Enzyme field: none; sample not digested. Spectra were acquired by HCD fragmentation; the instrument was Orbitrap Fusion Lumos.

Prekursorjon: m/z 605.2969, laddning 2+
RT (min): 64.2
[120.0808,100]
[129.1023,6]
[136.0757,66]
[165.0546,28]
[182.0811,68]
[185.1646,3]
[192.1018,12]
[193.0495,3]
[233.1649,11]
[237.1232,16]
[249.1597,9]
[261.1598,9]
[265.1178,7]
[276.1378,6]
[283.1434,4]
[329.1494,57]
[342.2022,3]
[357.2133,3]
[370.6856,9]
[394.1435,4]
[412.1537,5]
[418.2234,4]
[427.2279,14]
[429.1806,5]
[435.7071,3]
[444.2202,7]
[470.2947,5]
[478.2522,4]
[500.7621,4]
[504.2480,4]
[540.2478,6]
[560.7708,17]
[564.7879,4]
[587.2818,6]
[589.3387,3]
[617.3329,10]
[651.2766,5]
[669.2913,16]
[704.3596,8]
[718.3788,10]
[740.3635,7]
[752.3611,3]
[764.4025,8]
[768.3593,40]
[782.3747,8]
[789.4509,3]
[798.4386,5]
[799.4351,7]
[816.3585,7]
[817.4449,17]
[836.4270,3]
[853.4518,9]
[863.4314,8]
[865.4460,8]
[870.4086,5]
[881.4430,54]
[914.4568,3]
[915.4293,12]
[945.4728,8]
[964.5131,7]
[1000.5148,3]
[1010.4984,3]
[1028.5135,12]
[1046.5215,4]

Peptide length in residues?
Number of residues: 9.

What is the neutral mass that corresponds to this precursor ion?
1208.579 Da; that is (m/z − 1.00728) times 2.

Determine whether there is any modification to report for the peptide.
Yes, the peptide bears oxidation on M3.

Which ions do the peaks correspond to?
120.0808 Imm-F; 136.0757 Imm-Y; 182.0811 y1; 233.1649 internal LF-CO; 237.1232 a2; 261.1598 internal LF; 265.1178 b2; 276.1378 internal M[Oxidation]K; 329.1494 y2; 342.2022 internal EVL; 357.2133 internal KEV; 394.1435 b3-H2O; 412.1537 b3; 470.2947 internal KEVL; 504.2480 internal M[Oxidation]KEV; 540.2478 b4; 651.2766 b5-H2O; 669.2913 b5; 704.3596 b6-CH4SO; 740.3635 a6; 768.3593 b6; 798.4386 y6; 817.4449 b7-CH4SO; 853.4518 a7; 863.4314 b7-H2O; 881.4430 b7; 945.4728 y7; 964.5131 b8-CH4SO; 1000.5148 a8; 1010.4984 b8-H2O; 1028.5135 b8; 1046.5215 y8

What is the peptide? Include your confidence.
YTM[Oxidation]KEVLFY, confident

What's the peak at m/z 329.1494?
It is y2 at m/z 329.1494: the last 2 residues (FY), charge 1+.

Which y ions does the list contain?
y1, y2, y6, y7 and y8.

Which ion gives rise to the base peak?
Assignment for m/z 120.0808: Imm-F, i.e. the immonium ion of phenylalanine.

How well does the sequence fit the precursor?
Taking 605.2967 as the calculated m/z, the error equals +0.4 ppm.